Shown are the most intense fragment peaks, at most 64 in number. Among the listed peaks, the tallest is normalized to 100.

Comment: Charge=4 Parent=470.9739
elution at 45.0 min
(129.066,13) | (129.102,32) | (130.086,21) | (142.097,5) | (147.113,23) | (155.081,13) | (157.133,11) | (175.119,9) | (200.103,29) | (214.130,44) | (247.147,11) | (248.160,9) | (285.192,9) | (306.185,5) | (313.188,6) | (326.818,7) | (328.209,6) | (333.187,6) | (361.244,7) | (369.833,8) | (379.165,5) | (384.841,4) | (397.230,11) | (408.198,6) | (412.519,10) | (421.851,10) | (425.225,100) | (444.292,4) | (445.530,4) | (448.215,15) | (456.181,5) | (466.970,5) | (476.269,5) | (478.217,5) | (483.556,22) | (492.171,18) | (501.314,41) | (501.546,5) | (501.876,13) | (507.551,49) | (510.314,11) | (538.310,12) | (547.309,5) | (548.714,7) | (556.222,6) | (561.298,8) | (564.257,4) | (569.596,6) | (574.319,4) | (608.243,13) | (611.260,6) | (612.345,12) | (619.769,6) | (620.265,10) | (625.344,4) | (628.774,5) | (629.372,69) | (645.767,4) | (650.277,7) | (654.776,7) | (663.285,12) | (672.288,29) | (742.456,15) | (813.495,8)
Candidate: RGPNISQQSEQAADLTK and a calcium ion in place of two protons (+37.947 Da), position not fixed by the fragments
ID confidence: strong, 90%
Fragment assignments: 129.102 y1-H2O; 130.086 y1-NH3; 147.113 y1; 214.130 b2; 248.160 y2; 361.244 y3; 397.230 a4; 408.198 b4-NH3; 425.225 b4; 476.269 y4; 510.314 a5; 538.310 b5; 547.309 y5; 619.769 y11-H2O^2; 620.265 y11-NH3^2; 625.344 b6; 628.774 y11^2; 663.285 y12-H2O^2; 672.288 y12^2

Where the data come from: The analysed material came from Marchantia polymorpha. Digestion: trypsin. MS/MS on Orbitrap Exploris 480, fragmentation by HCD.